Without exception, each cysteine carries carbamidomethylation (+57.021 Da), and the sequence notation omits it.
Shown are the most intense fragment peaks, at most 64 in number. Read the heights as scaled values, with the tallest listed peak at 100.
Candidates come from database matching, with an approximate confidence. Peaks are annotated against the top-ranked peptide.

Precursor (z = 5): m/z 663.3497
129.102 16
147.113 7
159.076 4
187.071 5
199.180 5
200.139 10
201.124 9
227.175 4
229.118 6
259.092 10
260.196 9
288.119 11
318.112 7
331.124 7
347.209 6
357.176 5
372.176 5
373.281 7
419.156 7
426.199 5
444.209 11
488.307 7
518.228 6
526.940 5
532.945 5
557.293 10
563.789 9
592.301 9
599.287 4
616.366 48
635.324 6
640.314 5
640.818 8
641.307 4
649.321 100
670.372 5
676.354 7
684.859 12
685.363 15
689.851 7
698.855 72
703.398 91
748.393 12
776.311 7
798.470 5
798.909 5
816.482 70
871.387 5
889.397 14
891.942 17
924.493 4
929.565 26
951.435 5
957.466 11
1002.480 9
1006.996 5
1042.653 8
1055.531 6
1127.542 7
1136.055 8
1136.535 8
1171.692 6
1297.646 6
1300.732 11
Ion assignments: 147.113 -> y1+ +K, 260.196 -> y2+ +I, 373.281 -> y3+ +I, 488.307 -> y4+ +D, 616.366 -> y6+ +GA, 703.398 -> y7+ +S, 816.482 -> y8+ +L, 929.565 -> y9+ +I, 1042.653 -> y10+ +L, 1171.692 -> y11+ +E, 1300.732 -> y12+ +E, 200.139 -> b2+ +AK, 347.209 -> b3+ +F, 924.493 -> b8+, 1055.531 -> b9+ +M, 563.789 -> b10++ +A, 592.301 -> b11++ +G, 1297.646 -> b12+ +N, 649.321 -> b12++, 698.855 -> b13++ +V, 748.393 -> b14++ +V, 798.909 -> b15++ +T, 532.945 -> b15+++, 891.942 -> b17++ +GE, 957.466 -> b18++ +M, 1006.996 -> b19++ +V, 129.102 -> y1-H2O+, 798.470 -> y8-H2O+, 640.314 -> b12-H2O++, 689.851 -> b13-H2O++, 159.076 -> TG internal, 187.071 -> GE internal, 199.180 -> LI-CO internal, 201.124 -> VT internal, 227.175 -> LI internal, 229.118 -> VE internal, 259.092 -> EE internal, 288.119 -> TGE internal, 318.112 -> GEM internal, 331.124 -> SGAD internal, 357.176 -> GADI internal, 372.176 -> EEL internal, 419.156 -> TGEM internal
Assignment: AKFPEHTIMAGNVVTGEMVEELILSGADIIK
Conf.: 99%
Error: -0.7 ppm

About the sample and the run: Sample organism: Homo sapiens. Digestion: trypsin. Fragmentation mode: HCD.